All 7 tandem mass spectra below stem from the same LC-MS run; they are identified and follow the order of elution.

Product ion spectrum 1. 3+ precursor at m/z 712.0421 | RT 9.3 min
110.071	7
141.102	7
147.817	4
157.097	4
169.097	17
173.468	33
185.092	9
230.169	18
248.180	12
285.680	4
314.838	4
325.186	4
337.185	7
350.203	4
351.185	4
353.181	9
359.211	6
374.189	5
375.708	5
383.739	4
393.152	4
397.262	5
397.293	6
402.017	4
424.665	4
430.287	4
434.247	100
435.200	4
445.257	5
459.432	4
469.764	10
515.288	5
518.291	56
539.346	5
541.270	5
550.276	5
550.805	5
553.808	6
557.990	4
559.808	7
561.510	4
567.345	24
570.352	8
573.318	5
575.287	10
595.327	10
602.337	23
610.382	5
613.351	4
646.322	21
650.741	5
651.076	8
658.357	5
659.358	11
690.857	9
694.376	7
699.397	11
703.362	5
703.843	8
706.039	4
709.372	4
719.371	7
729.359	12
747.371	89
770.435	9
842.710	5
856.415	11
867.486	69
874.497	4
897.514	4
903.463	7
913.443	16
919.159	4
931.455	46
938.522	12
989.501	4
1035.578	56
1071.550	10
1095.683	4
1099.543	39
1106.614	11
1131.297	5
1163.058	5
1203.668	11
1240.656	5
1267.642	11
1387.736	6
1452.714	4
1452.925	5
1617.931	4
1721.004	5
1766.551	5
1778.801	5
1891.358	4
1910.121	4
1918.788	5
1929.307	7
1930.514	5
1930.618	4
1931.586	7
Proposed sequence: [+229.1629]-ESEATPSPAPAPAEH[+57.0215]K[+229.1629] [0.90]
Modifications: a TMT 6/10/11-plex tag on the N-terminus, carbamidomethylation on H15 and a TMT 6/10/11-plex tag on K16
Precursor mass error: -3.0 ppm
Matched intensity: 67%
Bond coverage: 12 of 15
Fragment matches: imm(H) (110.071), int PA-CO (141.102), int PS-CO (157.097), int PA (169.097), int PS (185.092), cleaved tag (230.169), y2++ (285.680), int PAPA (337.185), y3++ (350.203), int PSPA (353.181), b1 (359.211), y5++ (434.247), y6++ (469.764), y7++ (518.291), y8++ (553.808), y2 (570.352), b3 (575.287), y9++ (602.337), b4 (646.322), y11++ (694.376), y3 (699.397), prec-H2O+++ (706.039), a5 (719.371), b5-H2O (729.359), b5 (747.371), y4 (770.435), y5 (867.486), a7 (903.463), b7-H2O (913.443), b7 (931.455), y6 (938.522), y7 (1035.578), a9 (1071.550), b9 (1099.543), y8 (1106.614), y9 (1203.668), b11 (1267.642), y11 (1387.736)

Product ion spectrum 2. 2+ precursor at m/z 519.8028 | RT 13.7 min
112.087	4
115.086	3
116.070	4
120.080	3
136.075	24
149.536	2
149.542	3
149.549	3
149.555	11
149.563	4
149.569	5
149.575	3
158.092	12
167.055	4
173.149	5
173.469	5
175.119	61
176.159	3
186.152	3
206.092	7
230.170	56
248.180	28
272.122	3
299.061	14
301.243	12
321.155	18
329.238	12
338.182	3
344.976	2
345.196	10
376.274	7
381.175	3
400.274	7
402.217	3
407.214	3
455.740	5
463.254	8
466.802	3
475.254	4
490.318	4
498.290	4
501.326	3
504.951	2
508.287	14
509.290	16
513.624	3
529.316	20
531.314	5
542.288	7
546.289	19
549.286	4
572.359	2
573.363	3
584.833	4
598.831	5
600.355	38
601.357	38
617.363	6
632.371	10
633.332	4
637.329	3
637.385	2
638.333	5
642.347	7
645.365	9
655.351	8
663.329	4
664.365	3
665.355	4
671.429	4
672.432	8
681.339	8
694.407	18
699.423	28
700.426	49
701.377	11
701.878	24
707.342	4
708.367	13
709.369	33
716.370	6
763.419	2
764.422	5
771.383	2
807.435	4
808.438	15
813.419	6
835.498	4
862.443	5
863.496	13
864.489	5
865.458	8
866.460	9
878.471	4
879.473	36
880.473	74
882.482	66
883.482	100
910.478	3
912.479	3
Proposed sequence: [+229.1629]-VAEAVYR at M+2 [0.99]
Modifications: a TMT 6/10/11-plex tag on the N-terminus
Matched intensity: 41%
Bond coverage: 6 of 6
Fragment matches: imm(R-NH3) (112.087), imm(Y) (136.075), y1-NH3 (158.092), y1 (175.119), cleaved tag (230.170), int AEA (272.122), a1 (301.243), y2-NH3 (321.155), b1 (329.238), y2 (338.182), b2 (400.274), a3 (501.326), y4 (508.287), y4 isotope (509.290), b3 (529.316), a4 (572.359), a4 isotope (573.363), b4 (600.355), b4 isotope (601.357), y5 (637.329), y5 isotope (638.333), a5 (671.429), a5 isotope (672.432), b5 (699.423), b5 isotope (700.426), y6 (708.367), y6 isotope (709.369)

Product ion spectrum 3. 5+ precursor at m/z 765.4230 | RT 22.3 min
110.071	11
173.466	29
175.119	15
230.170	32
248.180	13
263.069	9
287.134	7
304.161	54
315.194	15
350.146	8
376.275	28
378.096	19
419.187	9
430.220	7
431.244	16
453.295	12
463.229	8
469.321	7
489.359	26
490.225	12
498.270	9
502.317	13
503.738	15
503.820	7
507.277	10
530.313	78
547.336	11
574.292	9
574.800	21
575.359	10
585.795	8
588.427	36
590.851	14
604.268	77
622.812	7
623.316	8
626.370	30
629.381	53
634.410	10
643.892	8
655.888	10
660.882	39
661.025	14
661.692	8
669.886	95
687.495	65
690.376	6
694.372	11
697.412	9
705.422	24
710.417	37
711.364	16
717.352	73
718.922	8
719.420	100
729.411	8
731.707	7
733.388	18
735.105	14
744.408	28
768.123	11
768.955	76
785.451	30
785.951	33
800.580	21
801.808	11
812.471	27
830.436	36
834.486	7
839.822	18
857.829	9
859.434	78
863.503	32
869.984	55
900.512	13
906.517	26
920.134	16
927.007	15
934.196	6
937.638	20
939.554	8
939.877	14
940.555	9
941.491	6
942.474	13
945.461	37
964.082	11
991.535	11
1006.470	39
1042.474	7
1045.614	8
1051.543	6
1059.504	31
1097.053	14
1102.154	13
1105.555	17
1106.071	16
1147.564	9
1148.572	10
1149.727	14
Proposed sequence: [+229.1629]-SNVVDDM[+15.9949]VEANTVLYK[+229.1629]PGEHPDHIVVIK[+229.1629] at M+1 [0.95] / [+229.1629]-SNVVDDM[+15.9949]VEAN[+0.9840]TVLYK[+229.1629]PGEHPDHIVVIK[+229.1629] [0.05]
Modifications: a TMT 6/10/11-plex tag on the N-terminus, oxidation on M7, a TMT 6/10/11-plex tag on K16 and a TMT 6/10/11-plex tag on K28
Matched intensity: 39%
Bond coverage: 23 of 27
Fragment matches (first sequence): imm(H) (110.071), cleaved tag (230.170), int ANT (287.134), int HPD (350.146), y1 (376.275), int DDM[+15.9949] (378.096), b2 (431.244), int PDHI (463.229), y6++ (469.321), y2 (489.359), a3 (502.317), b3 (530.313), y8++ (575.359), y3 (588.427), b4 (629.381), int LYK[+229.1629] (634.410), y9++ (643.892), y4 (687.495), y14+++ (697.412), y15+++ (735.105), b5 (744.408), y16+++ (768.123), y12++ (785.451), y12++ isotope (785.951), y5 (800.580), y17+++ (801.808), y18+++ (839.822), b6 (859.434), y19+++ (863.503), y20+++ (906.517), y6 (937.638), b7-CH4SO (942.474), y13++ (964.082), b7 (1006.470), y14++ (1045.614), y15++ (1102.154), y8 (1149.727)

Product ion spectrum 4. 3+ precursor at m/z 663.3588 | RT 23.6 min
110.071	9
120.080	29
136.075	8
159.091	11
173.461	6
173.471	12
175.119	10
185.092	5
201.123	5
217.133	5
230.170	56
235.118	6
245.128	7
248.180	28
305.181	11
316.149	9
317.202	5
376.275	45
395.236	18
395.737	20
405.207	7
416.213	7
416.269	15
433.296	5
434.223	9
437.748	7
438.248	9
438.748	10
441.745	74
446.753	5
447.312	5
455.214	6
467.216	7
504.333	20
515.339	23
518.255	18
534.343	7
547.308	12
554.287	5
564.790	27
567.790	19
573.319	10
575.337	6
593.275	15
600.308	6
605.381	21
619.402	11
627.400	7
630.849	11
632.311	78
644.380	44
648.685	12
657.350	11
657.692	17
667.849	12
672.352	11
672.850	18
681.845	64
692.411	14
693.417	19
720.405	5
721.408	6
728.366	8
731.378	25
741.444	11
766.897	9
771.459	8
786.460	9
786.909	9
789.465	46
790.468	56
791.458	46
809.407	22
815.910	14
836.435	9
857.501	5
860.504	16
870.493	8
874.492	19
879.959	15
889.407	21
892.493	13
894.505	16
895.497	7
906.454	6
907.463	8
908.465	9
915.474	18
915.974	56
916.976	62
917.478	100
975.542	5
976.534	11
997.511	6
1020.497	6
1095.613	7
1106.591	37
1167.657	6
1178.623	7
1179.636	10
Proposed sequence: [+229.1629]-SVVEFTVDAPSTQK[+229.1629] + a sodium ion in place of a proton (+21.982 Da) (site open) [0.90]
Fragment matches: imm(F) (120.080), cleaved tag (230.170), b1 (317.202), y1 (376.275), y5++ (395.236), b2 (416.269), y2 (504.333), b3 (515.339), y3 (605.381), b4 (644.380), prec-H2O+++ (657.350), y10++ (672.850), y4 (692.411), y11-H2O++ (728.366), y5-H2O (771.459), y12++ (786.909), y5 (789.465), y13++ (836.435), y6 (860.504), b6-H2O (874.492), b6 (892.493), y7 (997.511)

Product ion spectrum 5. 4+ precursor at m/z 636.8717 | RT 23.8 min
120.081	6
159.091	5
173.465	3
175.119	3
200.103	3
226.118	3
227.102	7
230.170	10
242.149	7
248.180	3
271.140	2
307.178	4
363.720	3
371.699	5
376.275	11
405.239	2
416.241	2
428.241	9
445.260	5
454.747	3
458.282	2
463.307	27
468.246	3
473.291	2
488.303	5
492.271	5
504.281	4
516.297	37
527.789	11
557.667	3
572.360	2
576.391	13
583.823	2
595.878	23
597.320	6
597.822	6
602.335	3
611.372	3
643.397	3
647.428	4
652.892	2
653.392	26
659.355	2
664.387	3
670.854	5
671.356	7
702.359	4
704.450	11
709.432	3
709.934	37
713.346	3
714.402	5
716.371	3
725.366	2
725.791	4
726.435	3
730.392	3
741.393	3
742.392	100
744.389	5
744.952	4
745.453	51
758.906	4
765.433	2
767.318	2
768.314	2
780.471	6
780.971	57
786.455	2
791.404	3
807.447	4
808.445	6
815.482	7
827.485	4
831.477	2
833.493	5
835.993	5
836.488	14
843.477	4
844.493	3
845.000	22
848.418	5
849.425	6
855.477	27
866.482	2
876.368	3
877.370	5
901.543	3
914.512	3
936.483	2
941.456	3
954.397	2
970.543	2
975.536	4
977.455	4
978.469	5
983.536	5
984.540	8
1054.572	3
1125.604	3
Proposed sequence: [+229.1629]-TNAPEIQAAIDK[+229.1629]EGAISK[+229.1629] at M+1 [0.99]
Modifications: a TMT 6/10/11-plex tag on the N-terminus, a TMT 6/10/11-plex tag on K12 and a TMT 6/10/11-plex tag on K18
Matched intensity: 71%
Bond coverage: 15 of 17
Fragment matches: int QA (200.103), int PE (227.102), cleaved tag (230.170), int IQ (242.149), int QAA (271.140), y1 (376.275), b2 (445.260), y2 (463.307), int PEIQ (468.246), int DK[+229.1629] (473.291), a3 (488.303), b3 (516.297), y3 (576.391), y7++ (595.878), int DK[+229.1629]E (602.335), y4 (647.428), y8++ (653.392), int DK[+229.1629]EG (659.355), y5 (704.450), y9++ (709.934), a5 (714.402), b5-NH3 (725.366), b5 (742.392), y10++ (745.453), y11++ (780.971), y6-H2O (815.482), a6 (827.485), y6 (833.493), y12-H2O++ (835.993), y12-NH3++ (836.488), y12++ (845.000), b6 (855.477), y13++ (901.543), b15-H2O++ (975.536), b7 (983.536), b15++ (984.540), b8 (1054.572), b9 (1125.604)

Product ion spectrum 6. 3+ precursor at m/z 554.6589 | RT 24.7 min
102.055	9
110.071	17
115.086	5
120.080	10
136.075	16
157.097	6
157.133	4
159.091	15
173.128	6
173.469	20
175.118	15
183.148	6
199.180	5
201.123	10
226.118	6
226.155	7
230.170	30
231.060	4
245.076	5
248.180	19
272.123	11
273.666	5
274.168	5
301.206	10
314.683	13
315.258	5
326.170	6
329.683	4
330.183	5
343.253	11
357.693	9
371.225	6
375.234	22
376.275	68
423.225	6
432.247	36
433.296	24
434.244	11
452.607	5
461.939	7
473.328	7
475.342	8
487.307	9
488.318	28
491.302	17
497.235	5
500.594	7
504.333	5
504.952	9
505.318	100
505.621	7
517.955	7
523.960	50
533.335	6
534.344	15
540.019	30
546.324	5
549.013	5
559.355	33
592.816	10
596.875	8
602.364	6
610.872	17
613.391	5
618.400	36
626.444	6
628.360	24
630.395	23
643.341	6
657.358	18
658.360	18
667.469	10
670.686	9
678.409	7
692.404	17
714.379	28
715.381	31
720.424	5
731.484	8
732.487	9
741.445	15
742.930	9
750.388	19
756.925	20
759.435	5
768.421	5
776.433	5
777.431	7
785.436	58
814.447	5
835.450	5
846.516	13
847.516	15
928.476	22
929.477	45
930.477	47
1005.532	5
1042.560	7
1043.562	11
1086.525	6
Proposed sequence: [+229.1629]-AMPQGVDLIEK[+229.1629] at M+3 [0.99]
Modifications: a TMT 6/10/11-plex tag on the N-terminus and a TMT 6/10/11-plex tag on K11
Matched intensity: 39%
Bond coverage: 9 of 10
Fragment matches: imm(E) (102.055), cleaved tag (230.170), int GVD (272.123), b1 (301.206), y1 (376.275), b2 (432.247), y2-H2O (487.307), int PQGVD (497.235), y2 (505.318), y3 (618.400), b4 (657.358), b4 isotope (658.360), b5 (714.379), b5 isotope (715.381), y4 (731.484), y4 isotope (732.487), y5 (846.516), y5 isotope (847.516), b7 (928.476), b7 isotope (929.477), b7 2nd isotope (930.477)

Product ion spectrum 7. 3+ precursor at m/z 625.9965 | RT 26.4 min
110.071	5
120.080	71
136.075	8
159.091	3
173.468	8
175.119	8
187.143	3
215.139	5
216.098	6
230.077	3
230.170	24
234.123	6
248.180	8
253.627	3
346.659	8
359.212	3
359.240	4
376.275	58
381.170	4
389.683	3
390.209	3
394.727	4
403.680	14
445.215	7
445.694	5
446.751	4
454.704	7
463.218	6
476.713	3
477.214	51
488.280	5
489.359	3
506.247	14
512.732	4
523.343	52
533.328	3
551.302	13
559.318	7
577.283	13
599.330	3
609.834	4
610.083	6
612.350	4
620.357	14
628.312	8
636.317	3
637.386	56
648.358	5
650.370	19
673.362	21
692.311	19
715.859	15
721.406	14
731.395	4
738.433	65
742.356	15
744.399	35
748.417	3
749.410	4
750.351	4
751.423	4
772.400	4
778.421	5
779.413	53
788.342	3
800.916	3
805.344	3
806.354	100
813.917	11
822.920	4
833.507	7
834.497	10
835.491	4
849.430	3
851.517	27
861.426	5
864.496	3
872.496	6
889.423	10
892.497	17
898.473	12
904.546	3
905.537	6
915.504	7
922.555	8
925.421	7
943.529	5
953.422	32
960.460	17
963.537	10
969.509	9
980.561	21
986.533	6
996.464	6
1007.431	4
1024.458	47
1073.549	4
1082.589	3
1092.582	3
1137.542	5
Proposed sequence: [+229.1629]-EM[+15.9949]ADNFALTNFK[+229.1629] at M+1 [0.99]
Modifications: a TMT 6/10/11-plex tag on the N-terminus, oxidation on M2 and a TMT 6/10/11-plex tag on K12
Matched intensity: 57%
Bond coverage: 11 of 11
Fragment matches: imm(F) (120.080), int LT-CO (187.143), int LT (215.139), int TN (216.098), int DN (230.077), cleaved tag (230.170), b1 (359.212), y1 (376.275), b2 (506.247), y2 (523.343), b3 (577.283), y3-NH3 (620.357), b4-CH4SO (628.312), y3 (637.386), b4 (692.311), y4-NH3 (721.406), y4 (738.433), b5-CH4SO (742.356), b5-H2O (788.342), b5 (806.354), y5-H2O (833.507), y5-NH3 (834.497), y5 (851.517), b6-CH4SO (889.423), y6-H2O (904.546), y6 (922.555), a6 (925.421), b6 (953.422), b7-CH4SO (960.460), a7 (996.464), b7-NH3 (1007.431), b7 (1024.458), b8-CH4SO (1073.549), b8 (1137.542)

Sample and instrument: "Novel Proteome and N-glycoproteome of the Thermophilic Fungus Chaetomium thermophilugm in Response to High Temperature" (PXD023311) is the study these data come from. Species sampled: Thermochaetoides thermophila. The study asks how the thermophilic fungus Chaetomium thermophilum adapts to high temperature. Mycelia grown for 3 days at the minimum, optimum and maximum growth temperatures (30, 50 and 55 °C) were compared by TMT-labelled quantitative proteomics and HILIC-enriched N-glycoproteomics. Sample details: strain: CGMCC 3.17990; material: mycelium; medium: CCM medium; time: 3 days growth; temperature: 30, 50 and 55 °C mixed in one TMT set; fraction: 1. The peptides result from digestion with trypsin. Fragmentation was carried out by HCD, with Q Exactive Plus as the instrument.